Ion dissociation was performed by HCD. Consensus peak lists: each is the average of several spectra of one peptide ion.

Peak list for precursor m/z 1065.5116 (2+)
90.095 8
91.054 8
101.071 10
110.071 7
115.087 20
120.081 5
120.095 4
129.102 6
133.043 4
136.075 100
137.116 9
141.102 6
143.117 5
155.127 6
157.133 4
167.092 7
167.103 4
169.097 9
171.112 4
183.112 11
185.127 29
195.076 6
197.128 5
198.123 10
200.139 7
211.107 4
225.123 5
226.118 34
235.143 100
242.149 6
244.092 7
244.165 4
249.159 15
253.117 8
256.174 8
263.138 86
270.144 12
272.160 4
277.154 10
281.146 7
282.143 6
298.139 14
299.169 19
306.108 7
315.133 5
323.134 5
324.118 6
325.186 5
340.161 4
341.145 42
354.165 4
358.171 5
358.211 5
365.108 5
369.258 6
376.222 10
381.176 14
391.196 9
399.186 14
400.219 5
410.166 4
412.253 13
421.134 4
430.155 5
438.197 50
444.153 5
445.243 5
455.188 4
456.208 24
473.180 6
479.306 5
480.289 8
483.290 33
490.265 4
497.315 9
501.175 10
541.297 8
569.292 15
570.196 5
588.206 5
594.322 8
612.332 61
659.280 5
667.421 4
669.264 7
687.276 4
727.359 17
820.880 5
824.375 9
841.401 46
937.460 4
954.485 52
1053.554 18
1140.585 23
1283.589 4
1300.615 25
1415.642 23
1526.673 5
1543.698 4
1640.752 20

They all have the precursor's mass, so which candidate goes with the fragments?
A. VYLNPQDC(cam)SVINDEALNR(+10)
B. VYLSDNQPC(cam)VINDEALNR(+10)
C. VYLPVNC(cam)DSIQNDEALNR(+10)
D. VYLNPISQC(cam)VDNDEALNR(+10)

A fits best.

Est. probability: 0.99
Labelled peaks: 101.071 imm. Q; 133.043 imm. C(cam); 136.075 imm. Y; 185.127 y1; 198.123 int PQ-CO; 226.118 int PQ; 235.143 a2; 244.092 int QD; 249.159 int YL-CO; 263.138 b2; 277.154 int YL; 282.143 y2-NH3; 299.169 y2; 325.186 int LNP; 340.161 int NPQ; 341.145 int PQD; 358.211 b3-H2O; 376.222 b3; 391.196 int YLN; 412.253 y3; 430.155 int NDEA; 455.188 int NPQD; 483.290 y4; 490.265 b4; 501.175 int PQDC(cam); 588.206 int PQDC(cam)S; 594.322 y5-H2O; 612.332 y5; 687.276 int PQDC(cam)SV; 727.359 y6; 820.880 y14(2+); 824.375 y7-NH3; 841.401 y7; 937.460 y8-NH3; 954.485 y8; 1053.554 y9; 1140.585 y10; 1283.589 y11-NH3; 1300.615 y11; 1415.642 y12; 1526.673 y13-NH3; 1543.698 y13; 1640.752 y14